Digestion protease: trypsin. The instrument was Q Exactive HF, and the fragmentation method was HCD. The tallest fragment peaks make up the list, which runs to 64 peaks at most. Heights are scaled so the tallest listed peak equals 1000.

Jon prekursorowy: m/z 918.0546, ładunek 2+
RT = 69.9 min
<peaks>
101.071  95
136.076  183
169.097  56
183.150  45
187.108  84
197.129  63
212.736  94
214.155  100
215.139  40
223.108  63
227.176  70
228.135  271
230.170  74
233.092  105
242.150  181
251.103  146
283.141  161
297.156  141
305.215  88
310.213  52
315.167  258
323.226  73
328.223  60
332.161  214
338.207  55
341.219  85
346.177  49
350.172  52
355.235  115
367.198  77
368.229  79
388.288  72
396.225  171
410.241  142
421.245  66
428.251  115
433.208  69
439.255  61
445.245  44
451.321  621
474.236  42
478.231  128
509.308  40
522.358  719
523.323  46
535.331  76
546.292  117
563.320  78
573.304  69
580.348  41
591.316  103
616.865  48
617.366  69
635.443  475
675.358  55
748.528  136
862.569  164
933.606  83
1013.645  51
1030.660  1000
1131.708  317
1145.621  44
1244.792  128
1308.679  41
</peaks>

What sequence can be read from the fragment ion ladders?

The neutral mass calculated from the precursor m/z 918.0546 and charge 2+ is 1834.095 Da.

Start at 19.018 (water plus a proton) and follow the y series from the C-terminus:
y1 451.321: +432.303 = K(+304.21)
y2 522.358: +71.037 = A
y3 635.443: +113.085 = L/I
y4 748.528: +113.085 = L/I
y5 862.569: +114.041 = N
y6 933.606: +71.037 = A
y7 1030.660: +97.054 = P
y8 1131.708: +101.048 = T
y9 1244.792: +113.084 = L/I
The gap from the last y ion to the whole peptide (MH+) is 590.31, which corresponds to a gap, left open

b ladder, read from the N-terminal end, beginning with a proton (1.007):
b2 251.103: +250.096 = a mass that would fit S + Y
b3 350.172: +99.069 = V
b4 478.231: +128.059 = Q
b5 591.316: +113.085 = L/I

Reading, N- to C-terminus: [gap 250.096]VQLLTPANLLAK[TMTpro] (unresolved stretches are given as masses). Leu and Ile weigh the same, so both are written L.

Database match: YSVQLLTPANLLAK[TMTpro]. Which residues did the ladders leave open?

250.096 = YS (calculated 250.095)
Calculated mass 1834.089 Da; observed 1834.095 Da.

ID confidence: 0.99
Annotation: 101.071 immonium Q, 136.076 immonium Y, 169.097 PA internal, 187.108 SV internal, 197.129 LT-18 internal, 214.155 QL-28 internal, 215.139 LT internal, 223.108 a2, 227.176 LL internal, 228.135 VQ internal, 233.092 b2-18, 242.150 QL internal, 251.103 b2, 283.141 PAN internal, 297.156 SVQ-18 internal, 305.215 whole tag, 310.213 LLT-18 internal, 315.167 SVQ internal, 328.223 LLT internal, 332.161 b3-18, 341.219 VQL internal, 350.172 b3, 355.235 QLL internal, 396.225 PANL internal, 428.251 SVQL internal, 451.321 y1, 478.231 b4, 509.308 PANLL internal, 522.358 y2, 563.320 a5, 573.304 b5-18, 580.348 PANLLA internal, 591.316 b5, 635.443 y3, 748.528 y4, 862.569 y5, 933.606 y6, 1030.660 y7, 1131.708 y8, 1244.792 y9